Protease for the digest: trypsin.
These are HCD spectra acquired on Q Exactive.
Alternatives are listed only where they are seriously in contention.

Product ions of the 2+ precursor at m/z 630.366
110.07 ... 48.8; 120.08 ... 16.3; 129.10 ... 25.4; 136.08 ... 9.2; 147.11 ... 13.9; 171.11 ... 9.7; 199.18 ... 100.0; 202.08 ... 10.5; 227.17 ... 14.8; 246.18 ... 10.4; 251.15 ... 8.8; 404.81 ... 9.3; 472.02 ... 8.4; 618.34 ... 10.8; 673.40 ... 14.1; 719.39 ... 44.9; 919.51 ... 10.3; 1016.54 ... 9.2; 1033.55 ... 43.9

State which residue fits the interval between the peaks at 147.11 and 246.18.
Between the peaks lies a gap of 99.07, matching valine (V), for which the residue mass is 99.07.

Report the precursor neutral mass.
Neutral mass = 2 × (m/z − 1.00728) = 1258.717 Da.

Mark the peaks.
y1: 147.11
y2: 246.18
y6: 618.34
y7: 719.39
y9: 919.51
y10: 1033.55
b2: 227.17
y1-H2O: 129.10
y10-NH3: 1016.54
a2: 199.18
int. LG: 171.11
int. NS: 202.08

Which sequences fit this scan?
ILNSLTSLGDVK (99%)

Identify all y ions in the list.
y1, y2, y6, y7, y9 and y10.

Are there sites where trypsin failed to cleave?
None were missed.

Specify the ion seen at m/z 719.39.
The peak at m/z 719.39 is y7: the last 7 residues (TSLGDVK), charge 1+.

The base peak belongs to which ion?
The peak at m/z 199.18 belongs to a2, i.e. the first 2 residues (IL), charge 1+, minus CO.